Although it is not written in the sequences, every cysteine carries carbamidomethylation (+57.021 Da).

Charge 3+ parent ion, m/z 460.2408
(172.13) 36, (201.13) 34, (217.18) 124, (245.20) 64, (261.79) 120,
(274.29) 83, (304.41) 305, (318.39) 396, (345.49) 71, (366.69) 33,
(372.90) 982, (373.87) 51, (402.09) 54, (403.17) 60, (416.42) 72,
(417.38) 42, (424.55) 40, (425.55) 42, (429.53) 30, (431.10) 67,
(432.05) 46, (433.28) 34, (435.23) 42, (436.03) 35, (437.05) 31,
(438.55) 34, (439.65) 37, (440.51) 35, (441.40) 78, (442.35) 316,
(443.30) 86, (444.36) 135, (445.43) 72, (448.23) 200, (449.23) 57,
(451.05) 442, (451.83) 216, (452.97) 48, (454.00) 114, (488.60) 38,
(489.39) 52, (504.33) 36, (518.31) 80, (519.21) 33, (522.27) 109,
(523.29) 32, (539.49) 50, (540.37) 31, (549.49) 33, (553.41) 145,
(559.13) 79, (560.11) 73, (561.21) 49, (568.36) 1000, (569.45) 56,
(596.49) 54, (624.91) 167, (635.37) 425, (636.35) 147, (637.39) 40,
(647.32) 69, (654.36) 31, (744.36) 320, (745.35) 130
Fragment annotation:
y2 +VR	274.29
y3 +E	403.17
y4 +D	518.31
y5 +E	647.32
y6 +P	744.36
y6^2	372.90
b4	522.27
b4^2	261.79
b5 +I	635.37
b5^2	318.39
b6^2 +P	366.69
b9^2 +EDE	553.41
y4 13C	519.21
b4 13C	523.29
b5 13C	636.35
y6 13C	745.35
Peptide candidates:
* HREVIPEDEVR, 0.99
Modifications: none; Calculated mass: 1377.7001 Da; Precursor mass error: +0.4 ppm; Bond coverage: 6 of 10; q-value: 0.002; Order taken from the database: H1-V4, V10-R11

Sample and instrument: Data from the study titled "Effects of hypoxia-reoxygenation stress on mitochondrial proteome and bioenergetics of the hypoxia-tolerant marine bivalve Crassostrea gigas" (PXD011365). The sample was sourced from Magallana gigas. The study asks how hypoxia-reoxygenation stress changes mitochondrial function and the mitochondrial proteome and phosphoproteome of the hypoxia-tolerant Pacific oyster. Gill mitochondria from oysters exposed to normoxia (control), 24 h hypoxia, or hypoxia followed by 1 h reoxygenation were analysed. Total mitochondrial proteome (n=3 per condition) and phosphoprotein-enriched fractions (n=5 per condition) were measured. Conditions of this sample: material: gill mitochondria; extract: phosphoprotein-enriched mitochondrial proteins. Proteolysis: trypsin. Fragmentation | CID. MS2 resolution: low (0.5 m/z tolerance).